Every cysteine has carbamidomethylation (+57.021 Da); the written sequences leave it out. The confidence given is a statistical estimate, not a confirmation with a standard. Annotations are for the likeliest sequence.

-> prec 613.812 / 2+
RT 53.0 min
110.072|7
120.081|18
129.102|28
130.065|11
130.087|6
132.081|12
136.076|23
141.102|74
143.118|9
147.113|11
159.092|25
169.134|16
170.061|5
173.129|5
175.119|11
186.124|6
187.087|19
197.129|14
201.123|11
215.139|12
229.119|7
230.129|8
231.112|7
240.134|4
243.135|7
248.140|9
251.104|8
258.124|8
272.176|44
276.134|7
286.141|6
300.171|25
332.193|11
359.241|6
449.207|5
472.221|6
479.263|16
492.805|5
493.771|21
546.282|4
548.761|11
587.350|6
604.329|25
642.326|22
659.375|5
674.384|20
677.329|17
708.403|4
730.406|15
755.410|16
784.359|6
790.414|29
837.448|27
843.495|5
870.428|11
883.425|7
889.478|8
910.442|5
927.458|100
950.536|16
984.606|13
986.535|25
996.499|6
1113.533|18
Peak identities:
- 120.081: imm(F)
- 129.102: y1-H2O
- 130.087: y1-NH3
- 136.076: imm(Y)
- 147.113: y1
- 159.092: imm(W)
- 201.123: y2-NH3
- 272.176: a2
- 286.141: int. GDI
- 300.171: b2
- 332.193: y3
- 449.207: int. GDIY
- 472.221: b4
- 479.263: y4
- 548.761: y9-NH3(2+)
- 642.326: y5
- 755.410: y6
- 927.458: y8
- 1113.533: y9
Suggested sequence: LWGDIYFNAK (confidence 99%)
Chemical formula: C60H83N13O15
Intensity explained: 42%
Bonds covered: 7 of 9
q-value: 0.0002
Species: Scophthalmus maximus
Stretches of unproven order: G3-D4, N8-A9

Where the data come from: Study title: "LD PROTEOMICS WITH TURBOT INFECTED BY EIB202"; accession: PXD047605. Taxon: Scophthalmus maximus. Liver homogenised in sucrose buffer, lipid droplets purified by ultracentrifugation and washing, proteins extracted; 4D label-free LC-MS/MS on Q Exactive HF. The sample: material: liver lipid droplets; time: 48 hours post-injection; treatment: PBS injection (control). Digestion: trypsin. Spectra were recorded on Q Exactive HF using HCD fragmentation.